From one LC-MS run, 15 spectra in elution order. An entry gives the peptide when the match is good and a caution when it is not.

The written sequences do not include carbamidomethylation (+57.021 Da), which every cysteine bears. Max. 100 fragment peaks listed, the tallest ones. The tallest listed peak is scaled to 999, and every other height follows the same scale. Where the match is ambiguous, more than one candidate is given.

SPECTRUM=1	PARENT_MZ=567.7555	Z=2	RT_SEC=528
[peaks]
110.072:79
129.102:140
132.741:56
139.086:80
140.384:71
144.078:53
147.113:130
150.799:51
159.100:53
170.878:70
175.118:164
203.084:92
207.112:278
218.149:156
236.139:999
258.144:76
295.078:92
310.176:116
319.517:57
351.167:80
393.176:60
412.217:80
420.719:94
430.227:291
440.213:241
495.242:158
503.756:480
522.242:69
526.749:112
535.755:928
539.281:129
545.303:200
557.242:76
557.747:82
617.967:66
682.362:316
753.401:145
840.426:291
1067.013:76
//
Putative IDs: {"M[Oxidation]M[Oxidation]SAHGEIAR": "90%"}
Cleavages seen: 5 of 9
Interpreted peaks: Imm-H 110.07 | y1 175.12 | b2 295.08 | y8^2+ 420.72 | precursor-CH4SO^2+ 535.76 | y5 545.30 | y6 682.36 | y7 753.40 | y8 840.43

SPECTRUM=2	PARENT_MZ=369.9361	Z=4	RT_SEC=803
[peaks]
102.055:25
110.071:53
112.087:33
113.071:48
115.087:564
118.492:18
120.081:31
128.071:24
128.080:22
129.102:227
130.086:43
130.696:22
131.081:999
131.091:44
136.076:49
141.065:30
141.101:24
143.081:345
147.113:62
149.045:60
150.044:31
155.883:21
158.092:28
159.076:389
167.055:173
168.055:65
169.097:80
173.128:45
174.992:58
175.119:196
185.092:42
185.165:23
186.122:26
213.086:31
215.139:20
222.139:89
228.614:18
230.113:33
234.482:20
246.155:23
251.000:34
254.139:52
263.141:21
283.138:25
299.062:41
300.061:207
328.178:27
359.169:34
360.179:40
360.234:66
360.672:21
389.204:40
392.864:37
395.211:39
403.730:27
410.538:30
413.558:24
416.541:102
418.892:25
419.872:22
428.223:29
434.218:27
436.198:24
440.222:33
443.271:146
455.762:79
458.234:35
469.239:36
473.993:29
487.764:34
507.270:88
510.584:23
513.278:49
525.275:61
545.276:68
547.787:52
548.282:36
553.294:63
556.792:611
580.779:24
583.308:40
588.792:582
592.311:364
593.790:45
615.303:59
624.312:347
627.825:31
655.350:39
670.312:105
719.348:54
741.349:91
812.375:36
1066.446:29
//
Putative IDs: not identified

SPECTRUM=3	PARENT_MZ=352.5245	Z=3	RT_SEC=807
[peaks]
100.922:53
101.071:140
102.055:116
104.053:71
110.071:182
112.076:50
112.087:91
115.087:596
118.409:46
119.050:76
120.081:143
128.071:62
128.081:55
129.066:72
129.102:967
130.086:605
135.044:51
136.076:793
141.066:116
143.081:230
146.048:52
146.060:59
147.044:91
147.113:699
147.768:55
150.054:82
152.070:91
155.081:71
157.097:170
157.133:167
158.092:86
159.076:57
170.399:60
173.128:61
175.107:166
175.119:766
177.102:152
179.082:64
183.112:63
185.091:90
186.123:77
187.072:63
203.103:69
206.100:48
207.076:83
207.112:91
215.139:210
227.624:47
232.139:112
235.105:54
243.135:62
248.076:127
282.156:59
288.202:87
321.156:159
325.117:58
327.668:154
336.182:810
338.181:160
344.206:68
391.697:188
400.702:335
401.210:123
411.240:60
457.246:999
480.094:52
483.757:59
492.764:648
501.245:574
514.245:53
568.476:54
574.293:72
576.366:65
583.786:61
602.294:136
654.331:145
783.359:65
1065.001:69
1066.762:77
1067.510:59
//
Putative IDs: {"AALEPQRDR": "95%"}
Cleavages seen: 5 of 8
Protein's organism: Marchantia polymorpha
Interpreted peaks: Imm-Q 101.07 | Imm-E 102.06 | Imm-R-NH3 112.09 | a2 115.09 | b2 143.08 | y1-NH3 158.09 | y1 175.12 | y5-NH3^2+ 327.67 | y5^2+ 336.18 | y6-H2O^2+ 391.70 | y6^2+ 400.70 | y7^2+ 457.25 | y8-H2O^2+ 483.76 | y8^2+ 492.76 | y5-NH3 654.33

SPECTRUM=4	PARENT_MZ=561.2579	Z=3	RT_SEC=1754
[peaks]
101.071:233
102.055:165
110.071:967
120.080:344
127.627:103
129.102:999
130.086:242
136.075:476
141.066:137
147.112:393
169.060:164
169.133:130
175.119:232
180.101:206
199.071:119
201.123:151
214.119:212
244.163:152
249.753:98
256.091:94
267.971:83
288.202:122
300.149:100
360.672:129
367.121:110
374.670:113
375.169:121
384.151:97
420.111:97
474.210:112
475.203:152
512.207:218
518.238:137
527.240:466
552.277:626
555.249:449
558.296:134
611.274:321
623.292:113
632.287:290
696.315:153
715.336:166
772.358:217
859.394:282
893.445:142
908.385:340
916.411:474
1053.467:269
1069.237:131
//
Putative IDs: {"QGSEQVHGSGYGGSGFK": "90%"}
Cleavages seen: 7 of 16
Interpreted peaks: a1 101.07 | Imm-E 102.06 | Imm-H 110.07 | Imm-F 120.08 | y1-H2O 129.10 | y1-NH3 130.09 | Imm-Y 136.08 | y1 147.11 | b2-NH3 169.06 | b3-NH3 256.09 | b7-H2O^2+ 374.67 | b4-H2O 384.15 | b10-H2O^2+ 475.20 | b5-H2O 512.21 | y11-H2O^2+ 518.24 | y11^2+ 527.24 | y6 552.28 | precursor-H2O^3+ 555.25 | b6-H2O 611.27 | y13-NH3^2+ 632.29 | y14-H2O^2+ 696.32 | y7 715.34 | y8 772.36 | y9 859.39 | y10 916.41 | y11 1053.47

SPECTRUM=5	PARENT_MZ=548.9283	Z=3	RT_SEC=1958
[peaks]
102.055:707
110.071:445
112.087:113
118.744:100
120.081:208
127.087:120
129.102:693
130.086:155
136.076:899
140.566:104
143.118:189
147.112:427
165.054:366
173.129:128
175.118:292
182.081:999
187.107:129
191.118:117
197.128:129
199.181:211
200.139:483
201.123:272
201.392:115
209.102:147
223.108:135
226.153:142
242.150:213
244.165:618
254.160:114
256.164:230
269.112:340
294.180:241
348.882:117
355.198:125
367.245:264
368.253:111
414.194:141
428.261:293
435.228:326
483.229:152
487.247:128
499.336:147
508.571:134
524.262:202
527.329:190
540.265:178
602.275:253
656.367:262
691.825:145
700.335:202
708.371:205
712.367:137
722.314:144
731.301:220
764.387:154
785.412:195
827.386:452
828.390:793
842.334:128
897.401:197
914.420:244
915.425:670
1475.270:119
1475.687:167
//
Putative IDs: {"GRLTVEEEEDDQPK": "99%"}
Cleavages seen: 8 of 13
Protein's organism: Marchantia polymorpha
Interpreted peaks: Imm-E 102.06 | Imm-R-NH3 112.09 | y1-H2O 129.10 | y1-NH3 130.09 | y1 147.11 | y2-H2O 226.15 | y2 244.17 | y3-NH3 355.20 | b4 428.26 | y4 487.25 | a5 499.34 | b5 527.33 | y5 602.28 | b6 656.37 | b7 785.41
Another precursor seems to contribute: RPITEDDSY (2+, m/z 548.25): y1 182.08 | b2 254.16 | y2 269.11 | b3 367.25 | b7 827.39 | y7 842.33 | b8 914.42

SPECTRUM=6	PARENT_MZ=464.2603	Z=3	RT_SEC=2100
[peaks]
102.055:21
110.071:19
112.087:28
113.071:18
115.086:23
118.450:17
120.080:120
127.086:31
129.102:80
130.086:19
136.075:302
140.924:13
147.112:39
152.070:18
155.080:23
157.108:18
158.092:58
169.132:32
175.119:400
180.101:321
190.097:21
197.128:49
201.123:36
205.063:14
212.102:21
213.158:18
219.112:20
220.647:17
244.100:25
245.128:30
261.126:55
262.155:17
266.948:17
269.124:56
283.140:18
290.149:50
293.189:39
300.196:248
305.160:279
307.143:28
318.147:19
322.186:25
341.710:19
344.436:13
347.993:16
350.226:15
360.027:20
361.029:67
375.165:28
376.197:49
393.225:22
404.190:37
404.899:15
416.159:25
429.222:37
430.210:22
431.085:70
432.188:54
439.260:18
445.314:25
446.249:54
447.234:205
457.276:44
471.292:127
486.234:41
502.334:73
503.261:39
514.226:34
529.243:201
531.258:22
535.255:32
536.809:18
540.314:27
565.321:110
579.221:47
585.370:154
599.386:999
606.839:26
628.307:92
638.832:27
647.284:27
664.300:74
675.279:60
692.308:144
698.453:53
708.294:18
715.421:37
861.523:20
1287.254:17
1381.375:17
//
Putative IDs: unassigned

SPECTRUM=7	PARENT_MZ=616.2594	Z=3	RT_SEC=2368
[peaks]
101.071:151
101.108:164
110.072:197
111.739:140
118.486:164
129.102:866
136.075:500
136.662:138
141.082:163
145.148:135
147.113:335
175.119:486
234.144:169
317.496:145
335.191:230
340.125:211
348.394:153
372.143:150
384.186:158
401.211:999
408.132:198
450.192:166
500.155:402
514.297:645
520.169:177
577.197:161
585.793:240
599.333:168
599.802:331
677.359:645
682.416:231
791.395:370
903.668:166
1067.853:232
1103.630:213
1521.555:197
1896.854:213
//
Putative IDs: {"SDHCPGCQNNYLPER": "99%"}
Cleavages seen: 6 of 14
Interpreted peaks: Imm-Q 101.07 | Imm-H 110.07 | Imm-Y 136.08 | y1 175.12 | b3 340.13 | y3-NH3 384.19 | y3 401.21 | b4 500.16 | y4 514.30 | b9-NH3^2+ 520.17 | b10-NH3^2+ 577.20 | y5 677.36

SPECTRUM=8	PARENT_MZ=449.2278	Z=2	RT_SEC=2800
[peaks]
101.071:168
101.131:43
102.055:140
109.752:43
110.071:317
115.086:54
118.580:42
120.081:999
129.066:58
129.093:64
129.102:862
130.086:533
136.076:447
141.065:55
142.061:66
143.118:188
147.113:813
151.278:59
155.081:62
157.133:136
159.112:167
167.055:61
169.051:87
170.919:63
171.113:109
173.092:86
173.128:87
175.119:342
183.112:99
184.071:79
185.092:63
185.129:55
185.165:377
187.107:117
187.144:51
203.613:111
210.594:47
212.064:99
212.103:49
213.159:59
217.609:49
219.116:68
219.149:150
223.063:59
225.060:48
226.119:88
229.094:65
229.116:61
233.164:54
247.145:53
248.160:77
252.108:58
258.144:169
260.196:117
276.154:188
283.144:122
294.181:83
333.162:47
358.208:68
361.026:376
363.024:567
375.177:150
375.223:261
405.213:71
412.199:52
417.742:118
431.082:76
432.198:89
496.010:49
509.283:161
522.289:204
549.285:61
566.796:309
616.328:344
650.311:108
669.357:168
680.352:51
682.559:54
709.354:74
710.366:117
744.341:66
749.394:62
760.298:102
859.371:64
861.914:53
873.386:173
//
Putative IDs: {"NNFFVEK": "90%"}
Cleavages seen: 5 of 6
Interpreted peaks: Imm-E 102.06 | Imm-F 120.08 | y1-H2O 129.10 | y1-NH3 130.09 | y1 147.11 | b2-NH3 212.06 | b2 229.09 | y2-H2O 258.14 | y2 276.15 | y3 375.22 | y4 522.29 | y5 669.36

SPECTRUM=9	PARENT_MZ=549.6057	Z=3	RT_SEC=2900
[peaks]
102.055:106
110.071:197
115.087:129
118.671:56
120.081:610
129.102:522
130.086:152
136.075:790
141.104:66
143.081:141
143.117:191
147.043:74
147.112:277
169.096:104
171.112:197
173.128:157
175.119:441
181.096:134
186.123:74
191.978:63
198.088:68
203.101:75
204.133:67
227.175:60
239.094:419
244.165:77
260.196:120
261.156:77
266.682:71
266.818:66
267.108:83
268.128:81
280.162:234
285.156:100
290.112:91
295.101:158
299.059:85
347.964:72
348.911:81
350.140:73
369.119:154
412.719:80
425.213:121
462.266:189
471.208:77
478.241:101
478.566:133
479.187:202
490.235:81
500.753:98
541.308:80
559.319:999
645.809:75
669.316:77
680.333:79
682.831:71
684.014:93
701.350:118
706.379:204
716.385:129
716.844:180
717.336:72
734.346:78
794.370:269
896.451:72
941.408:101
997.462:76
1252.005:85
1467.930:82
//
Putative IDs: {"LSEHVNNM[Oxidation]FPSTVR": "75%"}
Interpreted peaks: Imm-E 102.06 | Imm-H 110.07 | Imm-F 120.08 | a2 173.13 | y1 175.12 | y5^2+ 280.16 | y4 462.27 | b8^2+ 471.21 | y5-H2O 541.31 | y5 559.32 | b6 680.33 | y6 706.38 | b7 794.37 | b8 941.41

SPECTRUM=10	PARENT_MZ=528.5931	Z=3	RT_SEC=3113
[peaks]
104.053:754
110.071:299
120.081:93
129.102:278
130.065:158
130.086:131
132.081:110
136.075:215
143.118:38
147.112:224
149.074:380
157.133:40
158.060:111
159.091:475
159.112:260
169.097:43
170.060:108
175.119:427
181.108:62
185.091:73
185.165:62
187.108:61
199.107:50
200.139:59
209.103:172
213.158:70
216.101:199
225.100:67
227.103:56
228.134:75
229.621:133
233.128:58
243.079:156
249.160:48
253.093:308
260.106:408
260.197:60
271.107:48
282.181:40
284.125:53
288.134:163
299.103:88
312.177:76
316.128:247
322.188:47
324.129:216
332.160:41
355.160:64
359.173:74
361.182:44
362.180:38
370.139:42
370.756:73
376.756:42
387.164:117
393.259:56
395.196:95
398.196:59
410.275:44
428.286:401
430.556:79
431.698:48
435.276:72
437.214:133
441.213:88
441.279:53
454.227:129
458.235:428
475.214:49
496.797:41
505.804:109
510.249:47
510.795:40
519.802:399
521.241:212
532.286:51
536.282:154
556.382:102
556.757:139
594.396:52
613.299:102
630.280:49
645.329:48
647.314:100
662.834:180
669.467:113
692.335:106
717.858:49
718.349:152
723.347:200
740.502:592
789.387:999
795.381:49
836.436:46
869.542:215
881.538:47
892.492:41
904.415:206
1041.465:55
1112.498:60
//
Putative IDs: none found
Several fragments fit a peptide of similar m/z: WEALKPALK (2+, m/z 528.32): y1 147.11 | y2 260.20 | b2 316.13 | b3 387.16 | y4 428.29 | y5 556.38 | y6 669.47 | y7 740.50 | y8 869.54

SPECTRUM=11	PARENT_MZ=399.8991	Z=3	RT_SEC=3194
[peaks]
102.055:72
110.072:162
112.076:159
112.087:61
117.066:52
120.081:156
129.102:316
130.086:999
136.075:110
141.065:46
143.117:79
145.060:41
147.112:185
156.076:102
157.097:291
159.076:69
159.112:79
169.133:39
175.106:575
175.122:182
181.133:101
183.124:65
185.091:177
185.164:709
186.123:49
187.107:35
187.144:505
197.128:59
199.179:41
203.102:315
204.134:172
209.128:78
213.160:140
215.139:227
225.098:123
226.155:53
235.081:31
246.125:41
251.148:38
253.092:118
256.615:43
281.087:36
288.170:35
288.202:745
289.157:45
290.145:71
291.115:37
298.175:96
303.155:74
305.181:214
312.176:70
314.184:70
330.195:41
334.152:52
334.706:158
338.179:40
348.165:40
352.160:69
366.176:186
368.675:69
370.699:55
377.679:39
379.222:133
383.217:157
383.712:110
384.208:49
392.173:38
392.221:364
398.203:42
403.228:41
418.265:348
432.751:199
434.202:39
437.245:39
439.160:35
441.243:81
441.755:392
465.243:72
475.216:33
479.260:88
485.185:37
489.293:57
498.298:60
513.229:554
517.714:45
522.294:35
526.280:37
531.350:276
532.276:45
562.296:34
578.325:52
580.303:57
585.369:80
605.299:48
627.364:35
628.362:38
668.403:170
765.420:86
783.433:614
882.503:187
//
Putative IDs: none found

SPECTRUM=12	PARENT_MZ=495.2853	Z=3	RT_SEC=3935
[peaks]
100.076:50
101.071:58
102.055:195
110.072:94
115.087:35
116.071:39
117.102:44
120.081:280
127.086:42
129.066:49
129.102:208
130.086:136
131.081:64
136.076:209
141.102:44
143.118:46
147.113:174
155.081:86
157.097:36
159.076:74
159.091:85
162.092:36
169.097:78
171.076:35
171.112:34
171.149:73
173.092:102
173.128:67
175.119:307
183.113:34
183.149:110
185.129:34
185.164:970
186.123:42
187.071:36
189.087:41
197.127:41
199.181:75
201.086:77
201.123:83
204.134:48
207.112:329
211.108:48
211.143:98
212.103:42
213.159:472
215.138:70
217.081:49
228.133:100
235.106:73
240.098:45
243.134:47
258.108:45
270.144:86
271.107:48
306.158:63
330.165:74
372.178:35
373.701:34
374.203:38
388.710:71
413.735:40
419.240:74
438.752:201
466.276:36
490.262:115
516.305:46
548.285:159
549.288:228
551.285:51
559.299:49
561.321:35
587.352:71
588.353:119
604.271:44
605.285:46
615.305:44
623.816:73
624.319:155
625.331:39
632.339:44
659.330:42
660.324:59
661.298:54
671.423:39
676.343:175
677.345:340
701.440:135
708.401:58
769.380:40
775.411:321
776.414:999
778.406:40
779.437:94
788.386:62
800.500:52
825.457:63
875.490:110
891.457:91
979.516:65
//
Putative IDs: no reliable match

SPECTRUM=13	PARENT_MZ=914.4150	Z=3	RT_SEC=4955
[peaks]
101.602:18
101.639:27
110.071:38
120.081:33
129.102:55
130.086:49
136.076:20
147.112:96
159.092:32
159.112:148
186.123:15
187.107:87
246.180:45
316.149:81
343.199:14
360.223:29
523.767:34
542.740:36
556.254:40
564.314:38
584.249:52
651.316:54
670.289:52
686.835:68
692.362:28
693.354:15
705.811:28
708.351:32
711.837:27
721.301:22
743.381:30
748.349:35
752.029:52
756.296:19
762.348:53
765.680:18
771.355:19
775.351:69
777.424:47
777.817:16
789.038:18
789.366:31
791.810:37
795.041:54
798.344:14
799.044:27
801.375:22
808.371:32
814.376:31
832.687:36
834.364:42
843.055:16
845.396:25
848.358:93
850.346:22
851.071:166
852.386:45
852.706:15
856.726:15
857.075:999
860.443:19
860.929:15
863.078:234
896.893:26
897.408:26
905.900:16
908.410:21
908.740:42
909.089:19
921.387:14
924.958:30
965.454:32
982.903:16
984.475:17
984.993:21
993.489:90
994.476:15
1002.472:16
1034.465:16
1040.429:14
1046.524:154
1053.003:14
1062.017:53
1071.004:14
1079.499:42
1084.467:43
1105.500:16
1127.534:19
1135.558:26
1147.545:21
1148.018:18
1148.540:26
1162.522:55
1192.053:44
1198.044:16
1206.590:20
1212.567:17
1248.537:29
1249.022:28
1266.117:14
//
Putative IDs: no peptide assigned

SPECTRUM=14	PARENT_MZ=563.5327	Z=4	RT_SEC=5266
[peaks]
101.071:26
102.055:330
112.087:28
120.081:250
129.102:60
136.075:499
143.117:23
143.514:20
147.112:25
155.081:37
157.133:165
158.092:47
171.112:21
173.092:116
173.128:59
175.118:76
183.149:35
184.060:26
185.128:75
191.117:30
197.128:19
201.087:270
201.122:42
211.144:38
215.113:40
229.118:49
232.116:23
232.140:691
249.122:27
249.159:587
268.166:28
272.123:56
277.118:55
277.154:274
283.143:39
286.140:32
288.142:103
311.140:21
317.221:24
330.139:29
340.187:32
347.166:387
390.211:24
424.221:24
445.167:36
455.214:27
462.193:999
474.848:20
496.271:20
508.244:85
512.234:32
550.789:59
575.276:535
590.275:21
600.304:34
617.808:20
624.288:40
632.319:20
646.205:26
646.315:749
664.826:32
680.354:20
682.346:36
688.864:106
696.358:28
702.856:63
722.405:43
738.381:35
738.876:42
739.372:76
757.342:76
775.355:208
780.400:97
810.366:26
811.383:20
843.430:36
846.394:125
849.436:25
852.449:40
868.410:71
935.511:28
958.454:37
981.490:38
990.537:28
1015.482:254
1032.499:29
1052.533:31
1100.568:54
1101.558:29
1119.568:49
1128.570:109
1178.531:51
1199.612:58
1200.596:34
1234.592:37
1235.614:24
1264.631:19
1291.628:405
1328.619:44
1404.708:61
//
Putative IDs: unidentified

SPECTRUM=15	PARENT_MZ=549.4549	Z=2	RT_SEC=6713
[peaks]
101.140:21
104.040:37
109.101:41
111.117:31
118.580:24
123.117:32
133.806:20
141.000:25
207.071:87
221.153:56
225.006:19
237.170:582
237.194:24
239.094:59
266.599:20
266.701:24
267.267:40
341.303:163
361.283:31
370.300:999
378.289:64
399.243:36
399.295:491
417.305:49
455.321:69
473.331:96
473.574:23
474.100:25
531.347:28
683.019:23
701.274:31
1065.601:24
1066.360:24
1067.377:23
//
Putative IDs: not identified

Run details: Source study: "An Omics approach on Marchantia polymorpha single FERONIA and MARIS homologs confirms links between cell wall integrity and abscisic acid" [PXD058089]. The sample derives from Marchantia polymorpha. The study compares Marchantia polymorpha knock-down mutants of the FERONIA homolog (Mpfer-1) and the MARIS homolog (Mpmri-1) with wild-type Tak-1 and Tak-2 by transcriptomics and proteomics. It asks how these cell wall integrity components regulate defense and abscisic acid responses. Experimental condition: run type: fraction series; material: thallus with rhizoids; pooled conditions: Tak-1, Tak-2, Mpfer-1, Mpmri-1; extract: strong cation exchange fractionation; fraction: SCX fraction 8. The digest was prepared with trypsin. Spectra from Q Exactive Plus, fragmentation method HCD.